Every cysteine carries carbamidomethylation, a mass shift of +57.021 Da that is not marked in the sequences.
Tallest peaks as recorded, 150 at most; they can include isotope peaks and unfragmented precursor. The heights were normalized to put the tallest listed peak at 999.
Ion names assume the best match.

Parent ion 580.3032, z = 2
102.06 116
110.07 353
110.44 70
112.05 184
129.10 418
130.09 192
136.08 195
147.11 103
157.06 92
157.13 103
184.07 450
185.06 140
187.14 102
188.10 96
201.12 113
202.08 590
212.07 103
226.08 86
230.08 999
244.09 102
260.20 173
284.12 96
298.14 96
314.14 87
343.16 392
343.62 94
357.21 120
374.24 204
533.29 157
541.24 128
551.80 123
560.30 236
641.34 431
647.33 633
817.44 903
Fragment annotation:
102.06: immonium E
129.10: y1-H2O
130.09: y1-NH3
147.11: y1
201.12: int. LS
202.08: a2
212.07: b2-H2O
230.08: b2
260.20: y2
343.16: b3
357.21: y3-NH3
374.24: y3
560.30: y5
647.33: y6
817.44: y8
Suggested sequence: NDLGLSGENLK
Chance of being right: 0.99
Modified residues: none
Formula: C48H82N14O19
Calculated mass: 1158.5881 Da
Mass error: +3.3 ppm
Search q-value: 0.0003
Observed mass: 1158.592 Da
Residues the ladder does not order: N1-D2, G4-L5, G7-E8

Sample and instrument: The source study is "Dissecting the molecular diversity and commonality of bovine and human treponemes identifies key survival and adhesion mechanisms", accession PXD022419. Digested with trypsin. Acquisition instrument: Q Exactive.